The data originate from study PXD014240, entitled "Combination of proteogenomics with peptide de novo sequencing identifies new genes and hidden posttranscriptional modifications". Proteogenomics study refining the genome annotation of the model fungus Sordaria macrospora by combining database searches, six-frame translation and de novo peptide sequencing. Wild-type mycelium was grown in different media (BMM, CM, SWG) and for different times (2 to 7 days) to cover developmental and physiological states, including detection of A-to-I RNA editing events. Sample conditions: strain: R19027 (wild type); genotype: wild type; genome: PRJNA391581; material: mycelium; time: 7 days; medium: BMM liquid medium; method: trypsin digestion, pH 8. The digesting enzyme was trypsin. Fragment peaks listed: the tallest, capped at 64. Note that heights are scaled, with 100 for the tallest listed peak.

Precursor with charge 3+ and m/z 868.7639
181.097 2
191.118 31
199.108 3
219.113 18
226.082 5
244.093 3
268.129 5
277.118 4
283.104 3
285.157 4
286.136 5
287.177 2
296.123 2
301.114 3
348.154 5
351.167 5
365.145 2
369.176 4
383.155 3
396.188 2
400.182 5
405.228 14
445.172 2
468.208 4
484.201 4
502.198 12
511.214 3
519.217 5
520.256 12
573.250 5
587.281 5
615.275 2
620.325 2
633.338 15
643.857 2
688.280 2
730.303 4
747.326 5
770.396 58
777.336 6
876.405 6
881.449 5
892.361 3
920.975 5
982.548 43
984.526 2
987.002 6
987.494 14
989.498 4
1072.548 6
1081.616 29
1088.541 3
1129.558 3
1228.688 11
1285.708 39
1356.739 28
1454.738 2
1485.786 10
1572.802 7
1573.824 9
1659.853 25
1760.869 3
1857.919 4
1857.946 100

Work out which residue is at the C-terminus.
Arginine (R)

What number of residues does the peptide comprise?
24 residues long.

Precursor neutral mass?
Take the m/z, subtract 1.00728, multiply what remains by 3, and you get 2603.270 Da.

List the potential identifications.
AFENGLDPTSSEAGFVLVHIDMVR (near certain, 99%)

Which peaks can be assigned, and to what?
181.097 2 internal-PT-H2O
191.118 31 a2
199.108 3 internal-PT
219.113 18 b2
226.082 5 internal-EN-H2O
244.093 3 internal-EN
268.129 5 ?
277.118 4 internal-FE
283.104 3 internal-ENG-H2O
285.157 4 internal-NGL
286.136 5 ?
287.177 2 ?
296.123 2 ?
301.114 3 internal-ENG
348.154 5 b3
351.167 5 ?
365.145 2 ?
369.176 4 ?
383.155 3 ?
396.188 2 ?
400.182 5 internal-NGLD
405.228 14 y3
445.172 2 b4-NH3
468.208 4 ?
484.201 4 ?
502.198 12 b5-NH3
511.214 3 ?
519.217 5 b5
520.256 12 y4
573.250 5 internal-PTSSEA
587.281 5 ?
615.275 2 b6-NH3
620.325 2 ?
633.338 15 y5
643.857 2 ?
688.280 2 ?
730.303 4 b7-NH3
747.326 5 b7
770.396 58 y6
777.336 6 ?
876.405 6 ?
881.449 5 ?
892.361 3 ?
920.975 5 y17-NH3++
982.548 43 y8
984.526 2 ?
987.002 6 y18++
987.494 14 ?
989.498 4 ?
1072.548 6 ?
1081.616 29 y9
1088.541 3 ?
1129.558 3 ?
1228.688 11 y10
1285.708 39 y11
1356.739 28 y12
1454.738 2 ?
1485.786 10 y13
1572.802 7 y14
1573.824 9 ?
1659.853 25 y15
1760.869 3 ?
1857.919 4 ?
1857.946 100 y17

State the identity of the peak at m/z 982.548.
What appears at m/z 982.548 is y8, namely the last 8 residues (LVHIDMVR), charge 1+.

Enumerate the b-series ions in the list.
b2, b3, b5 and b7.

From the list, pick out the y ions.
y3, y4, y5, y6, y8, y9, y10, y11, y12, y13, y14, y15, y17 and y18.

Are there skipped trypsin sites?
It has none.